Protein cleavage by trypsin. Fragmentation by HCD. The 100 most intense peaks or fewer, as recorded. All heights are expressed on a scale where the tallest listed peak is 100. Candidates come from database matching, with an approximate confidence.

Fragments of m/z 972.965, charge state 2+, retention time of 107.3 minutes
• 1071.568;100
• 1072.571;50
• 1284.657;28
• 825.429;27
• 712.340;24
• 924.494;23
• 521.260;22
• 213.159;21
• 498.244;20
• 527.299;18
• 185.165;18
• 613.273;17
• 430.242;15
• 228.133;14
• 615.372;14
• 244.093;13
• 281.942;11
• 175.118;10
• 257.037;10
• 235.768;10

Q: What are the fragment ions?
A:
175.118 → y(1)+ +R
498.244 → y(4)+ +EGH
613.273 → y(5)+ +D
712.340 → y(6)+ +V
825.429 → y(7)+ +L
924.494 → y(8)+ +V
1071.568 → y(9)+ +F
1284.657 → y(11)+ +NV
185.165 → int(VL-CO)
213.159 → int(VL)
244.093 → int(EN)
1072.571 → y(9)+ isotope

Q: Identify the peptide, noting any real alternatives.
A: VTDESENVFVLVDEGHR, high, 99%

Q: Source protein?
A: Type I restriction enzyme endonuclease subunit (hsdR, Q6MH63, Bdellovibrio bacteriovorus), residues 432 to 448.

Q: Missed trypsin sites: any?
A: None.